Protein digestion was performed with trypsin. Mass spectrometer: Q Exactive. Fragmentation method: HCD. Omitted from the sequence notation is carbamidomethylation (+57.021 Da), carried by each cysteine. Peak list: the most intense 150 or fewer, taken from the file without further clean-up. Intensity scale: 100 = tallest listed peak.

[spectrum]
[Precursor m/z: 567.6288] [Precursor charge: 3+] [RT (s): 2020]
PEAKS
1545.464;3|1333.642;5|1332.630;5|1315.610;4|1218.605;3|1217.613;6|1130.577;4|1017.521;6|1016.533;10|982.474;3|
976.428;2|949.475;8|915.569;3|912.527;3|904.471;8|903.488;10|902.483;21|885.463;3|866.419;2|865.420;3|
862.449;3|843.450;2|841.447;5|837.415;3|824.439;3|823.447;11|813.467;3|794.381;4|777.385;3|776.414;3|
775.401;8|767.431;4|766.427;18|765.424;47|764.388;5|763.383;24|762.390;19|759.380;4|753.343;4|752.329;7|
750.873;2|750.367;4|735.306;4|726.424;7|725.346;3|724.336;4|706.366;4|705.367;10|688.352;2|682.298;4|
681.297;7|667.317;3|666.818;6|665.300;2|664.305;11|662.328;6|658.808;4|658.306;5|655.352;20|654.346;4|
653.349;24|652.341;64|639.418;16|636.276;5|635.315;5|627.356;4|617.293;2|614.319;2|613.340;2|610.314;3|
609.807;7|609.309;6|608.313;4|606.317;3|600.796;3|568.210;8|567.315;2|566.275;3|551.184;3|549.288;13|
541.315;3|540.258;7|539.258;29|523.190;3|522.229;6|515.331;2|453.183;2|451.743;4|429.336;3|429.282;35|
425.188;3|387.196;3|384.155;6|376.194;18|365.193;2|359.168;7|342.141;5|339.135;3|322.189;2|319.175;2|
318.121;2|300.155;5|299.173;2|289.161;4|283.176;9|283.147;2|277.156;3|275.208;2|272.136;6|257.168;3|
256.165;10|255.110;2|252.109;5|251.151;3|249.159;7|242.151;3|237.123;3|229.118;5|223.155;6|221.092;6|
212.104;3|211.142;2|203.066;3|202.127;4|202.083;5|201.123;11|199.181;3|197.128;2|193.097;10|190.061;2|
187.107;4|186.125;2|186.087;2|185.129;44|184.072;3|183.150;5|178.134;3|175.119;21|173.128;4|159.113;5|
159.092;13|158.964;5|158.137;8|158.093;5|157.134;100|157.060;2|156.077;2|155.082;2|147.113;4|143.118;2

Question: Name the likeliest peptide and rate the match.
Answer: AIALDSNNHILYSNR
Est. probability: 99%

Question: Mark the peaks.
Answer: a2 157.134; y1-NH3 158.093; a2 13C 158.137; y1 175.119; internal-SN-H2O 184.072; b2 185.129; internal-LD-CO 201.123; internal-SN 202.083; internal-LD-CO 13C 202.127; internal-DS 203.066; internal-HI-CO 223.155; internal-LD 229.118; internal-LY-CO 249.159; internal-HI 251.151; internal-NH 252.109; b3 256.165; b3 13C 257.168; y2-NH3 272.136; internal-LY 277.156; y2 289.161; internal-ALD 300.155; y3-NH3 359.168; internal-NHI 365.193; y3 376.194; y7 2+ 451.743; internal-SNNH 453.183; y4-NH3 522.229; y4 539.258; y4 13C 540.258; y10-NH3 2+ 600.796; y10 2+ 609.309; y10 2+ 13C 609.807; y5-NH3 635.315; y5 652.341; y5 13C 653.349; y5 13C2 654.346; y11-NH3 2+ 658.306; y11-NH3 2+ 13C 658.808; y11 2+ 666.818; y11 2+ 13C 667.317; y13-NH3 2+ 750.367; y13-NH3 2+ 13C 750.873; y6 765.424; y6 13C 766.427; y6 13C2 767.431; y7-NH3 885.463; y7 902.483; y7 13C 903.488; y8 1016.533; y9 1130.577; y10 1217.613; y10 13C 1218.605; y11-NH3 1315.610; y11 1332.630; y11 13C 1333.642

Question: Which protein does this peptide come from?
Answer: Heat shock protein sti1 (MMYC01_203500, A0A175W6P7), residues 30 to 44.

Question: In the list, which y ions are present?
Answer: y1, y2, y3, y4, y5, y6, y7, y8, y9, y10 and y11.

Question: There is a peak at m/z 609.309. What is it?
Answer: The ion y10 2+ gives the peak at m/z 609.309; it corresponds to the last 10 residues (SNNHILYSNR), charge 2+.